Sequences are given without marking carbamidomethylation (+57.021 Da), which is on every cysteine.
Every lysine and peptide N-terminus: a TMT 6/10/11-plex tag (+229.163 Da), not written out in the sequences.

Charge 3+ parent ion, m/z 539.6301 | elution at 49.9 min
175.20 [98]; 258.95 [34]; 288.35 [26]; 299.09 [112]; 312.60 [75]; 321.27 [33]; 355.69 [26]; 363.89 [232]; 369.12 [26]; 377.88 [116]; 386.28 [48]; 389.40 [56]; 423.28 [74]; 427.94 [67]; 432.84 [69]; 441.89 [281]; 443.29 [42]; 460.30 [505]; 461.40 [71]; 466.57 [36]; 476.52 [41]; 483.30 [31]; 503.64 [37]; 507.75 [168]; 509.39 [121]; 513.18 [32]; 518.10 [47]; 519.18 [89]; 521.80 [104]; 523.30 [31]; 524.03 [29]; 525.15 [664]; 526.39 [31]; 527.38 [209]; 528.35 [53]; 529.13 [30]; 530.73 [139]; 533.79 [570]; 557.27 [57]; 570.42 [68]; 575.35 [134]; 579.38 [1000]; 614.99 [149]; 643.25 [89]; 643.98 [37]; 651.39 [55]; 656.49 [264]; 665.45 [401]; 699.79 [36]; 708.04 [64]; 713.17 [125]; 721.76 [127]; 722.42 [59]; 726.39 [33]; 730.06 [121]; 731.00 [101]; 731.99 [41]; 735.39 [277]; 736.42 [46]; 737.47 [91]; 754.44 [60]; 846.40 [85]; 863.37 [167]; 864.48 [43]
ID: RGTPIQCDATIR
Posterior probability: 99%
Alternative assignments: none
PTMs: only the fixed ones
Molecular formula: C64[13C]4H118N21[15N]O21S
Monoisotopic mass: 1615.8667 Da
Matched intensity: 60%
Bond coverage: 9 of 11
Organism: Paratrimastix pyriformis
Measured neutral mass: 1615.868 Da
Labelled peaks:
| m/z | ion |
|---|---|
| 175.20 | y1 |
| 389.40 | y3 |
| 460.30 | y4 |
| 575.35 | y5 |
| 735.39 | y6 |
| 863.37 | y7 |
| 386.28 | b1 |
| 321.27 | b4++ |
| 754.44 | b5 |
| 377.88 | b5++ |
| 441.89 | b6++ |
| 521.80 | b7++ |
| 579.38 | b8++ |
| 614.99 | b9++ |
| 665.45 | b10++ |
| 721.76 | b11++ |
| 846.40 | y7-NH3 |
| 527.38 | b3-NH3 |
| 737.47 | b5-NH3 |
| 656.49 | b10-H2O++ |
| 533.79 | precursor-H2O+++ |
| 461.40 | y4 M+1 |
| 528.35 | b3-NH3 M+1 |
| 864.48 | y7 M+1 |

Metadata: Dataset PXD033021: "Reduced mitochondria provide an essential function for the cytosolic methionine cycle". The analysed material came from Paratrimastix pyriformis. Sample conditions: material: cells; tmt channels: differential centrifugation subcellular fractions (LOPIT). The digestion used trypsin. Mass spectrometer Orbitrap Fusion, fragmentation CID. Fragment masses are of low resolution, good to about 0.5 m/z.